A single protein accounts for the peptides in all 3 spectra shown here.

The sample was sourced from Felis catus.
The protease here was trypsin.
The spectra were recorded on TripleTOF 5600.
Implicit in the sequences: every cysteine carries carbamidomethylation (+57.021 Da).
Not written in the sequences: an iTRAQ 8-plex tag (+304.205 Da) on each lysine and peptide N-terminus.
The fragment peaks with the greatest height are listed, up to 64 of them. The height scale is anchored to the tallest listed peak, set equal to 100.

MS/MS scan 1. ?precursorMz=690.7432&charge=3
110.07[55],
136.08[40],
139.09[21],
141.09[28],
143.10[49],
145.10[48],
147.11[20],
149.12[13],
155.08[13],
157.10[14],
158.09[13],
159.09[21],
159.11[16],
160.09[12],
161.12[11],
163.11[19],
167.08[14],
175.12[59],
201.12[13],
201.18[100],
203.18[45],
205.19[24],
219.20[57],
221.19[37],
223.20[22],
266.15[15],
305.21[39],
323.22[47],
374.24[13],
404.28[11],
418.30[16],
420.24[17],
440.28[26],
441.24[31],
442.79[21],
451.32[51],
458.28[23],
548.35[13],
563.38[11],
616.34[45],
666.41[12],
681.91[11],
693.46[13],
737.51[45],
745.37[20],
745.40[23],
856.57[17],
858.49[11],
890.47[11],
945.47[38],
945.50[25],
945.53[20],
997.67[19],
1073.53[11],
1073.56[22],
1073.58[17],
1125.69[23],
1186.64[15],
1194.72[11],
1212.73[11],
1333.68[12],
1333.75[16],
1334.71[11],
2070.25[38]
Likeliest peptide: KFLQSLESAPSVR
ID confidence: high, 99%
Peak annotations:
110.07[55] unassigned,
136.08[40] unassigned,
139.09[21] unassigned,
141.09[28] unassigned,
143.10[49] unassigned,
145.10[48] unassigned,
147.11[20] unassigned,
149.12[13] unassigned,
155.08[13] unassigned,
157.10[14] unassigned,
158.09[13] y1-17,
159.09[21] unassigned,
159.11[16] unassigned,
160.09[12] unassigned,
161.12[11] unassigned,
163.11[19] unassigned,
167.08[14] unassigned,
175.12[59] y1,
201.12[13] unassigned,
201.18[100] unassigned,
203.18[45] unassigned,
205.19[24] unassigned,
219.20[57] unassigned,
221.19[37] unassigned,
223.20[22] unassigned,
266.15[15] unassigned,
305.21[39] unassigned,
323.22[47] unassigned,
374.24[13] unassigned,
404.28[11] unassigned,
418.30[16] unassigned,
420.24[17] unassigned,
440.28[26] unassigned,
441.24[31] y4-17,
442.79[21] b2^2+,
451.32[51] unassigned,
458.28[23] y4,
548.35[13] unassigned,
563.38[11] unassigned,
616.34[45] y6,
666.41[12] unassigned,
681.91[11] unassigned,
693.46[13] unassigned,
737.51[45] b1,
745.37[20] unassigned,
745.40[23] y7,
856.57[17] a2,
858.49[11] unassigned,
890.47[11] unassigned,
945.47[38] unassigned,
945.50[25] y9,
945.53[20] unassigned,
997.67[19] b3,
1073.53[11] unassigned,
1073.56[22] y10,
1073.58[17] unassigned,
1125.69[23] unassigned,
1186.64[15] y11,
1194.72[11] b5-18,
1212.73[11] unassigned,
1333.68[12] unassigned,
1333.75[16] unassigned,
1334.71[11] unassigned,
2070.25[38] unassigned

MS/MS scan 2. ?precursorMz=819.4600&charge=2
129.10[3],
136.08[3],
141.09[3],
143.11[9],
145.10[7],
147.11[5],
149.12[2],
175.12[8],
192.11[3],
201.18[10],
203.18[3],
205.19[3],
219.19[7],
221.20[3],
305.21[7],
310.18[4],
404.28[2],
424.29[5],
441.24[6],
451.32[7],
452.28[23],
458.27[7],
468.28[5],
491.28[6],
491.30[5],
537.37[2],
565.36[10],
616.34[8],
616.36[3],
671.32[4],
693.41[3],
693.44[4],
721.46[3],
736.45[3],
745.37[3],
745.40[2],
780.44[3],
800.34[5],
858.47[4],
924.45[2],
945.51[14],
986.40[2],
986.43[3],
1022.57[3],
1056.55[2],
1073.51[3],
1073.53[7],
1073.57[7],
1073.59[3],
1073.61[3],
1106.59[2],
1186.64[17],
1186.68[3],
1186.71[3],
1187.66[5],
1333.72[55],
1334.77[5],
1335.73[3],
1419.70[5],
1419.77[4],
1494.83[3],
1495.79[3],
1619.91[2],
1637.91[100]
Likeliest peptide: FLQSLESAPSVR
ID confidence: high, 99%
Peak annotations:
129.10[3] unassigned,
136.08[3] unassigned,
141.09[3] unassigned,
143.11[9] unassigned,
145.10[7] unassigned,
147.11[5] unassigned,
149.12[2] unassigned,
175.12[8] y1,
192.11[3] unassigned,
201.18[10] unassigned,
203.18[3] unassigned,
205.19[3] unassigned,
219.19[7] unassigned,
221.20[3] unassigned,
305.21[7] tag ion,
310.18[4] unassigned,
404.28[2] unassigned,
424.29[5] a1,
441.24[6] y4-17,
451.32[7] unassigned,
452.28[23] b1,
458.27[7] y4,
468.28[5] unassigned,
491.28[6] unassigned,
491.30[5] unassigned,
537.37[2] a2,
565.36[10] b2,
616.34[8] y6,
616.36[3] unassigned,
671.32[4] unassigned,
693.41[3] unassigned,
693.44[4] b3,
721.46[3] unassigned,
736.45[3] unassigned,
745.37[3] y7,
745.40[2] unassigned,
780.44[3] b4,
800.34[5] unassigned,
858.47[4] y8,
924.45[2] unassigned,
945.51[14] y9,
986.40[2] unassigned,
986.43[3] unassigned,
1022.57[3] b6,
1056.55[2] y10-17,
1073.51[3] unassigned,
1073.53[7] unassigned,
1073.57[7] y10,
1073.59[3] unassigned,
1073.61[3] unassigned,
1106.59[2] unassigned,
1186.64[17] y11,
1186.68[3] unassigned,
1186.71[3] unassigned,
1187.66[5] unassigned,
1333.72[55] unassigned,
1334.77[5] unassigned,
1335.73[3] unassigned,
1419.70[5] unassigned,
1419.77[4] unassigned,
1494.83[3] unassigned,
1495.79[3] unassigned,
1619.91[2] unassigned,
1637.91[100] prec

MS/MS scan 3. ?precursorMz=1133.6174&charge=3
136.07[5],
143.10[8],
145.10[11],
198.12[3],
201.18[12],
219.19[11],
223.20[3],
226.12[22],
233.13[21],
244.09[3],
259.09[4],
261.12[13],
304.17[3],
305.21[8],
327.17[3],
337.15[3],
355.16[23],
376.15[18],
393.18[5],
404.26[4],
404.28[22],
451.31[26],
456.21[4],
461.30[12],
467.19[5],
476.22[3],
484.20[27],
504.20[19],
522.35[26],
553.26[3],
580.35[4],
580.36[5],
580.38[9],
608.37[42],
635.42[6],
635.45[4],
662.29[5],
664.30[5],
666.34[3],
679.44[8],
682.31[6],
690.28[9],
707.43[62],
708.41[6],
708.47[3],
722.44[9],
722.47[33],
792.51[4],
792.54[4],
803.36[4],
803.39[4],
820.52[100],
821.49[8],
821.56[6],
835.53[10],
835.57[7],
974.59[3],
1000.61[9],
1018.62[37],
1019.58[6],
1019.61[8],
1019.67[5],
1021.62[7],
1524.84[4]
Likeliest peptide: VGFVLPTPQEELPYPYDQWISIAK
ID confidence: high, 99%
Peak annotations:
136.07[5] Y immonium,
143.10[8] unassigned,
145.10[11] unassigned,
198.12[3] int(PQ-28),
201.18[12] unassigned,
219.19[11] unassigned,
223.20[3] unassigned,
226.12[22] int(PQ),
233.13[21] int(PY-28),
244.09[3] int(DQ),
259.09[4] int(EE),
261.12[13] int(PY),
304.17[3] int(GFV),
305.21[8] tag ion,
327.17[3] int(TPQ),
337.15[3] int(PQE-18),
355.16[23] int(PQE),
376.15[18] unassigned,
393.18[5] unassigned,
404.26[4] unassigned,
404.28[22] b1,
451.31[26] y1,
456.21[4] int(TPQE),
461.30[12] b2,
467.19[5] unassigned,
476.22[3] unassigned,
484.20[27] int(PQEE),
504.20[19] int(PYDQ),
522.35[26] y2,
553.26[3] int(PTPQE),
580.35[4] unassigned,
580.36[5] unassigned,
580.38[9] a3,
608.37[42] b3,
635.42[6] unassigned,
635.45[4] y3,
662.29[5] unassigned,
664.30[5] unassigned,
666.34[3] unassigned,
679.44[8] a4,
682.31[6] unassigned,
690.28[9] int(PYDQW),
707.43[62] b4,
708.41[6] unassigned,
708.47[3] unassigned,
722.44[9] unassigned,
722.47[33] y4,
792.51[4] unassigned,
792.54[4] unassigned,
803.36[4] unassigned,
803.39[4] unassigned,
820.52[100] b5,
821.49[8] unassigned,
821.56[6] unassigned,
835.53[10] unassigned,
835.57[7] y5,
974.59[3] unassigned,
1000.61[9] b7-18,
1018.62[37] b7,
1019.58[6] unassigned,
1019.61[8] unassigned,
1019.67[5] unassigned,
1021.62[7] y6,
1524.84[4] y10

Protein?
Indoleamine 2,3-dioxygenase 1 (IDO1, A0ABI7ZWV3).

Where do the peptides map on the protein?
VGFVLPTPQEELPYPYDQWISIAK (25-48), KFLQSLESAPSVR (309-321), FLQSLESAPSVR (310-321).

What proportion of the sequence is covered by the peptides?
Coverage by residue: 37 of 407 (9%).